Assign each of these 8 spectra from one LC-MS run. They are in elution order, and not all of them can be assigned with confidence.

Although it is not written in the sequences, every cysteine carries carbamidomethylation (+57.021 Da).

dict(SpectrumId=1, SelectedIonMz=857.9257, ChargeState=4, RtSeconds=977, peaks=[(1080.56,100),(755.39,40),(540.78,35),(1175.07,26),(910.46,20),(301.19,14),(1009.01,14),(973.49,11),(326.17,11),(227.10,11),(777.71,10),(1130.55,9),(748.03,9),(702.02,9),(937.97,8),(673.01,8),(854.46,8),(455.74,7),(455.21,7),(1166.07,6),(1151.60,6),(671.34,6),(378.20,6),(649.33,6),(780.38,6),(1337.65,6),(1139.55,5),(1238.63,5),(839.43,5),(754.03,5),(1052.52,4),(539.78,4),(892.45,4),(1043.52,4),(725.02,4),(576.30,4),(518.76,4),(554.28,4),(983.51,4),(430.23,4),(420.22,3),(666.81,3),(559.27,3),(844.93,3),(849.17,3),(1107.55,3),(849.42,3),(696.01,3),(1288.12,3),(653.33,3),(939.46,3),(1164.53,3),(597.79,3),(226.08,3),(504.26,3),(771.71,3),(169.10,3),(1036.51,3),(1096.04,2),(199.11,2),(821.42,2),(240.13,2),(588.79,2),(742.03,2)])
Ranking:
1. EAAKEAAPAAPAPERVEGEAASSSAPEVPVEEPGK (99%)
Formula: C146H234N40O55 | Share of listed intensity explained: 85% | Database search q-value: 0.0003
Explained peaks: 301.19: y3, 430.23: y4, 559.27: y5, 755.39: y7, 378.20: y7^2+, 854.46: y8, 983.51: y9, 1080.56: y10, 540.78: y10^2+, 1151.60: y11, 576.30: y11^2+, 1238.63: y12, 671.34: b7, 839.43: b9, 420.22: b9^2+, 910.46: b10, 455.74: b10^2+, 504.26: b11^2+, 539.78: b12^2+, 844.93: b17^2+, 937.97: b19^2+, 973.49: b20^2+, 649.33: b20^3+, 1009.01: b21^2+, 673.01: b21^3+, 1052.52: b22^2+, 702.02: b22^3+, 1096.04: b23^2+, 1139.55: b24^2+, 1175.07: b25^2+, 1288.12: b27^2+, 1337.65: b28^2+, 1043.52: b32^3+, 653.33: b7-H2O, 821.42: b9-H2O, 892.45: b10-H2O, 1130.55: b24-H2O^2+, 1166.07: b25-H2O^2+, 169.10: int. AP, 199.11: int. PE-CO, 227.10: int. PE, 240.13: int. AAP, 326.17: int. PEV, 455.21: int. PVEE

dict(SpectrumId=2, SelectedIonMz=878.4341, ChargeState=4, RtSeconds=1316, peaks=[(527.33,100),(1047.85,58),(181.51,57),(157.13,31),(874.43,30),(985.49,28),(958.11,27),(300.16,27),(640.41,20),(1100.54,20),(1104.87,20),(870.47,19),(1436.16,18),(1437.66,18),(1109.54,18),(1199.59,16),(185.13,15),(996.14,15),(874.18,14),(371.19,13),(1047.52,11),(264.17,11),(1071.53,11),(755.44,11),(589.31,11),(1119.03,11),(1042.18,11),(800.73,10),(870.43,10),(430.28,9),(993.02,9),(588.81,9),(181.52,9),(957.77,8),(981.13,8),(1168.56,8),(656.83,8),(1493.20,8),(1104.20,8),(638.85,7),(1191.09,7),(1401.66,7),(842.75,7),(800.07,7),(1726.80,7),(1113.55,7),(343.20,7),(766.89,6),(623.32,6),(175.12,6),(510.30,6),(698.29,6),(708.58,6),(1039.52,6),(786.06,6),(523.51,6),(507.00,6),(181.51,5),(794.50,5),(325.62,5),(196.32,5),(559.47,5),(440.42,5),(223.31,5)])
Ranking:
1. ALDAPNVRNPGAVCLVHPTCGPTQDDDIPGVVR (90%)
Formula: C148H240N46O49S2 | Share of listed intensity explained: 57% | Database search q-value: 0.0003
Explained peaks: 175.12: y1, 430.28: y4, 527.33: y5, 264.17: y5^2+, 640.41: y6, 755.44: y7, 870.47: y8, 985.49: y9, 1113.55: y10, 1726.80: y16, 1047.52: y29^3+, 1109.54: y31^3+, 185.13: b2, 300.16: b3, 371.19: b4, 588.81: b12^2+, 1100.54: b21^2+, 1199.59: b23^2+, 800.07: b23^3+, 842.75: b24^3+, 1436.16: b27^2+, 957.77: b27^3+, 510.30: y5-NH3, 157.13: a2, 343.20: a4, 874.18: precursor-NH3^4+, 589.31: b12^2+ M+1, 874.43: precursor-NH3^4+ M+1, 958.11: b27^3+ M+1

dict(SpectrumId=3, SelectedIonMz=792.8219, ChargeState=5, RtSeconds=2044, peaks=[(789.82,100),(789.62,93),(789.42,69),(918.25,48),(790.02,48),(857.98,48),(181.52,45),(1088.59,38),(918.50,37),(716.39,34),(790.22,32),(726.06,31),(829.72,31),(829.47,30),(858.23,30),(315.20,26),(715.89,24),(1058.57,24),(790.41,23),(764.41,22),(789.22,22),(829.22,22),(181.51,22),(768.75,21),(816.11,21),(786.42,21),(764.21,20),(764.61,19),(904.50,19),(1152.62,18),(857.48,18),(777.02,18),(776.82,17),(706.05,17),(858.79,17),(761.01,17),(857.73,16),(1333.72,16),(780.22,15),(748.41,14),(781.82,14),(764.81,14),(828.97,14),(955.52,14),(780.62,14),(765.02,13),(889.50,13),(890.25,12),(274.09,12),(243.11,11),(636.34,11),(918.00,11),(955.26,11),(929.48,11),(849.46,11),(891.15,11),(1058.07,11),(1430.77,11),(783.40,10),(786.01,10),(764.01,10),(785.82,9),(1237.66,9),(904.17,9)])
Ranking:
1. GSM(+15.99)NQNPLLAHAPLGTVKPVLFNNPPPEKVFGYTPAK (60%)
2. other (40%)
Explained peaks: 315.20: y3, 636.34: y6, 783.40: y7, 1333.72: y12, 1430.77: y13, 715.89: y13^2+, 1058.07: y19^2+, 748.41: y20^3+, 904.17: y25^3+, 764.01: y35^5+, 274.09: b3-H2O, 789.22: precursor-H2O^5+, 789.42: precursor-NH3^5+, 716.39: y13^2+ M+1, 764.21: y35^5+ M+1, 764.41: y35^5+ M+2, 764.61: y35^5+ M+3, 789.62: precursor-NH3^5+ M+1, 789.82: precursor-NH3^5+ M+2, 790.02: precursor-NH3^5+ M+3, 904.50: y25^3+ M+1, 1058.57: y19^2+ M+1

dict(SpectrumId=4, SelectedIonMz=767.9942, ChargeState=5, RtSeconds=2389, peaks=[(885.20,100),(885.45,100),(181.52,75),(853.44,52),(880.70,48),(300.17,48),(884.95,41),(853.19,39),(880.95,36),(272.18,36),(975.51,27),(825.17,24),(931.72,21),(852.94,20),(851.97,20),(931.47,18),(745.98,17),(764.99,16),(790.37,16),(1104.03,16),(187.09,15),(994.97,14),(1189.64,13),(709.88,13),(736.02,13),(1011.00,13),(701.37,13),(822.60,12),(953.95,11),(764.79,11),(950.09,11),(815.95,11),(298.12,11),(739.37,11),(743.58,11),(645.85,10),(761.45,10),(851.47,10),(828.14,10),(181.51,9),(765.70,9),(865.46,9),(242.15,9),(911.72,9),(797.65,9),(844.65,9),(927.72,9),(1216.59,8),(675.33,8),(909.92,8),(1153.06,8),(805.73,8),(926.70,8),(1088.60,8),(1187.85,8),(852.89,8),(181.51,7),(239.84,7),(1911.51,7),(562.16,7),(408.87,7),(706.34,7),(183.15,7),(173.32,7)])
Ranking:
1. LWQLDEEHGAALREAGETQAVLQTTIEATKAEAQK (90%)
Formula: C165H267N47O58 | Share of listed intensity explained: 20% | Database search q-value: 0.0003
Explained peaks: 975.51: y9, 1088.60: y10, 1189.64: y11, 645.85: y12^2+, 709.88: y13^2+, 815.95: y15^2+, 851.47: y16^2+, 300.17: b2, 736.02: b20^3+, 1153.06: b21^2+, 701.37: y13-NH3^2+, 994.97: b18-H2O^2+, 272.18: a2, 851.97: y16^2+ M+1

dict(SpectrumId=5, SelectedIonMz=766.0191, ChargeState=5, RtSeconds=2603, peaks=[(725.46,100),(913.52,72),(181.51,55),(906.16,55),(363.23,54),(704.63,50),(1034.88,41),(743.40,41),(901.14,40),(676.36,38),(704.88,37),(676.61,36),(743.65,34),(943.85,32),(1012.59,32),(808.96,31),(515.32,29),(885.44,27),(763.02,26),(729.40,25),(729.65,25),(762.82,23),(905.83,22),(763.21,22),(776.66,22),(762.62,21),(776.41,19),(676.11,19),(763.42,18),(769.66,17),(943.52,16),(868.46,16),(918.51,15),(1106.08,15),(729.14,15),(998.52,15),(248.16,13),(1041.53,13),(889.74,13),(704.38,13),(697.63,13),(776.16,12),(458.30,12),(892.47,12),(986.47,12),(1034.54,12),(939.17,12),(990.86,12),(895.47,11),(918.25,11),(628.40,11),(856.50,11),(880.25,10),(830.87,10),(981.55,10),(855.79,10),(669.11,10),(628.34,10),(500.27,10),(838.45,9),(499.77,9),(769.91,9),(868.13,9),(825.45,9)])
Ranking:
1. GTNNKLQELLIEEDRWAAKPLSGHLVGMPIGPLTK (90%)
Formula: C171H281N47O50S | Share of listed intensity explained: 54% | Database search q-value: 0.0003
Explained peaks: 248.16: y2, 458.30: y4, 515.32: y5, 628.40: y6, 725.46: y7, 363.23: y7^2+, 856.50: y8, 913.52: y9, 1012.59: y10, 808.96: y16^2+, 868.13: y24^3+, 905.83: y25^3+, 943.52: y26^3+, 628.34: b6, 885.44: b8, 998.52: b9, 499.77: b9^2+, 1041.53: b18^2+, 901.14: b24^3+, 990.86: b27^3+, 1034.54: b28^3+, 762.62: precursor-NH3^5+, 500.27: b9^2+ M+1, 762.82: precursor-NH3^5+ M+1, 763.02: precursor-NH3^5+ M+2, 763.21: precursor-NH3^5+ M+3, 868.46: y24^3+ M+1, 906.16: y25^3+ M+1, 943.85: y26^3+ M+1, 1034.88: b28^3+ M+1

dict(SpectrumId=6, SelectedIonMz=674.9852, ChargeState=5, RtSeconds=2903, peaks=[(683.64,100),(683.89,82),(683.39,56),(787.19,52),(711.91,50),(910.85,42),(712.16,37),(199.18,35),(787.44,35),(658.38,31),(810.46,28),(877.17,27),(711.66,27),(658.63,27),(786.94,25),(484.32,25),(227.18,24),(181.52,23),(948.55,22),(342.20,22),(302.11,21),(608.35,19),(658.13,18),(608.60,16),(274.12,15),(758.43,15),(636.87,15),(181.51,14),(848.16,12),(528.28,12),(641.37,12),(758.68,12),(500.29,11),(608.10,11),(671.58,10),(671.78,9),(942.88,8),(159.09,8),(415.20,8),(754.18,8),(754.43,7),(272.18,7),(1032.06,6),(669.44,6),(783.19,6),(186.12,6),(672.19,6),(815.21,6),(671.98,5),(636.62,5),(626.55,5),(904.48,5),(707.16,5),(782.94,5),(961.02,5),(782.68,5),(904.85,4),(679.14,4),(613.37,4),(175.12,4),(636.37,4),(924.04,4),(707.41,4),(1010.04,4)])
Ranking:
1. LLDWLTSLPTEVRPAPRPGFEALAAGKPVLR (90%)
Formula: C156H252N42O41 | Share of listed intensity explained: 30% | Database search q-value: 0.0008
Explained peaks: 175.12: y1, 484.32: y4, 669.44: y6, 636.37: y12^2+, 924.04: y18^2+, 810.46: y23^3+, 848.16: y24^3+, 877.17: y25^3+, 910.85: y26^3+, 948.55: y27^3+, 227.18: b2, 342.20: b3, 528.28: b4, 641.37: b5, 199.18: a2, 500.29: a4, 613.37: a5, 671.58: precursor-NH3^5+, 415.20: int. LDW, 159.09: imm. W, 671.78: precursor-NH3^5+ M+1, 671.98: precursor-NH3^5+ M+2, 672.19: precursor-NH3^5+ M+3

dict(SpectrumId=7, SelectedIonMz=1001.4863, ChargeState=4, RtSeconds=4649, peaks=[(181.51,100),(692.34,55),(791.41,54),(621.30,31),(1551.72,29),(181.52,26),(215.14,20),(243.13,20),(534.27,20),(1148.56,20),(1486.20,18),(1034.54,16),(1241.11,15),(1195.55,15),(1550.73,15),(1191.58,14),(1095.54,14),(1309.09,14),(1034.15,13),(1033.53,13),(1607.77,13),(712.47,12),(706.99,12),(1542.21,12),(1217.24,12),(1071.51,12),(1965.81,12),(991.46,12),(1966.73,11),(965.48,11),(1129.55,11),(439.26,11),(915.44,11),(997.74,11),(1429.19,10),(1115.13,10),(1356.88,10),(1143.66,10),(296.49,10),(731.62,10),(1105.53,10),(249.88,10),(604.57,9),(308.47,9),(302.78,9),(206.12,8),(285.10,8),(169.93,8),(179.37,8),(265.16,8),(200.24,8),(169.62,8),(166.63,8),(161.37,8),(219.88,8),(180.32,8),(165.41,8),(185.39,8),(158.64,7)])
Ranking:
1. ELITMCWAQDPHLRPNFTAVVDM(+15.99)LDEIVASGCVAK (35%)
2. ELITM(+15.99)CWAQDPHLRPNFTAVVDMLDEIVASGCVAK (25%)
3. other (40%)
Explained peaks (top candidate): 534.27: y5, 621.30: y6, 692.34: y7, 791.41: y8, 1033.53: y10, 1148.56: y11, 243.13: b2, 1071.51: b27^3+, 439.26: b4-H2O, 215.14: a2, 1034.54: y10 M+1

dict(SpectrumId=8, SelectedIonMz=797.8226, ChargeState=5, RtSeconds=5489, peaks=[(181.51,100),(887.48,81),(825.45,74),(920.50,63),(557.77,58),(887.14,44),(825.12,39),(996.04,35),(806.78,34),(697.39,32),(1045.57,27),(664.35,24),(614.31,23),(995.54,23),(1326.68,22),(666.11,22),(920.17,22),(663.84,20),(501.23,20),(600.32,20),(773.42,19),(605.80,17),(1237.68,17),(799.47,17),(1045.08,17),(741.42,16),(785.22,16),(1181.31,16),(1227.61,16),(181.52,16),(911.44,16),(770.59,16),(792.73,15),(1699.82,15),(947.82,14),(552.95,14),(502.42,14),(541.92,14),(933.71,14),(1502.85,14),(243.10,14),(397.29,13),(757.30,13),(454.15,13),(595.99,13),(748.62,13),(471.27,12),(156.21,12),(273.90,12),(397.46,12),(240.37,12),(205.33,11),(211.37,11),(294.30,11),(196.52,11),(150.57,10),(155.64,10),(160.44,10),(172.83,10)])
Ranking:
1. M(+15.99)GGGPVRDTNLLVWGVDLVEEHLMAFAGIPVRPPVAR (60%)
2. other (40%)
Explained peaks: 741.42: y14^2+, 995.54: y18^2+, 1045.08: y19^2+, 825.12: y23^3+, 887.14: y24^3+, 920.17: y25^3+, 501.23: b10^2+, 557.77: b11^2+, 1227.61: b12, 614.31: b12^2+, 1326.68: b13, 663.84: b13^2+, 605.80: b12-NH3^2+, 664.35: b13^2+ M+1, 825.45: y23^3+ M+1, 887.48: y24^3+ M+1, 920.50: y25^3+ M+1, 996.04: y18^2+ M+1, 1045.57: y19^2+ M+1

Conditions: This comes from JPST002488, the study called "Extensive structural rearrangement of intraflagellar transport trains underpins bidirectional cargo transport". Biological source: Chlamydomonas reinhardtii. Conditions of this sample: strain: CC-4422 (dhc1b-3, mt+); genotype: dhc1b-3 temperature-sensitive dynein-2 heavy chain mutant; material: cilia; treatment: 34 °C for 10 hours, in situ DSSO cross-linking; medium: Tris-acetate-phosphate (TAP); extract: DSSO cross-linked peptides, size exclusion chromatography fraction; fraction: SEC B2. Proteolysis was carried out with trypsin. The instrument was Orbitrap Eclipse.